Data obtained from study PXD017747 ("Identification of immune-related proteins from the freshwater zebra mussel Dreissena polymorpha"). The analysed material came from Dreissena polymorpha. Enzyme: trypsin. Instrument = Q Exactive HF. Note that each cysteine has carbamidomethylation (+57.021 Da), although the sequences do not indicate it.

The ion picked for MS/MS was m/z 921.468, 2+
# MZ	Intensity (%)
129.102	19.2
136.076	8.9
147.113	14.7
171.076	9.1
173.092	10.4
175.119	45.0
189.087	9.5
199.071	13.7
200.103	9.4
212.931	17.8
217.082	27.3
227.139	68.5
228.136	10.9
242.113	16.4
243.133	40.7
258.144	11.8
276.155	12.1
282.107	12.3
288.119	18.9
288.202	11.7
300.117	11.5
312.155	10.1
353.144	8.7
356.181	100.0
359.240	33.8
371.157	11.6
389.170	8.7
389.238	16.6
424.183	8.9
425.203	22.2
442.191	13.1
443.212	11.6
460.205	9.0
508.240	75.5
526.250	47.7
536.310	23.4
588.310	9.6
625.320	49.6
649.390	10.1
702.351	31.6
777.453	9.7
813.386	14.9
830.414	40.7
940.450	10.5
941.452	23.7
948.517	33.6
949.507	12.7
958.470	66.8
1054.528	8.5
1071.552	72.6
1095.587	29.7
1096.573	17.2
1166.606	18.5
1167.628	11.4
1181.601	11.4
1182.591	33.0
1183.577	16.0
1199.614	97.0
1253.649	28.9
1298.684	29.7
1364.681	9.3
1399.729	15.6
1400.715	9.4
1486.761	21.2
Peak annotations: 175.119 (y1 +R) | 288.202 (y2 +I) | 359.240 (y3 +A) | 588.310 (y5 +ND) | 702.351 (y6 +N) | 830.414 (y7 +Q) | 958.470 (y8 +Q) | 1071.552 (y9 +L) | 1199.614 (y10 +Q) | 1298.684 (y11 +V) | 1399.729 (y12 +T) | 1486.761 (y13 +S) | 227.139 (b2 +(ac)-AL) | 356.181 (b3 +E) | 443.212 (b4 +S) | 813.386 (y7-NH3) | 940.450 (y8-H2O) | 941.452 (y8-NH3) | 1054.528 (y9-NH3) | 1181.601 (y10-H2O) | 1182.591 (y10-NH3) | 425.203 (b4-H2O) | 526.250 (b5-H2O) | 625.320 (b6-H2O) | 171.076 (internal ST-H2O) | 189.087 (internal ST) | 199.071 (internal ES-H2O) | 217.082 (internal ES) | 228.136 (internal VQ) | 243.133 (internal LE)
Best candidate: (ac)-ALESTVQLQQNNDAIR
Estimated probability: 0.99
Formula: C76H128N24O29
Cleavages seen: 13 of 15
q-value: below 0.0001
Organism: Dreissena polymorpha
Stretches of unproven order: A1-L2, N12-D13
Another precursor seems to contribute: ATSEAQSAFGNGALFLEK, charge 2, m/z 920.96; its peaks: 147.113 (y1) | 173.092 (b2) | 276.155 (y2) | 389.170 (b4) | 389.238 (y3) | 460.205 (b5) | 536.310 (y4) | 649.390 (y5) | 777.453 (y7) | 948.517 (y9) | 1095.587 (y10) | 1253.649 (y12)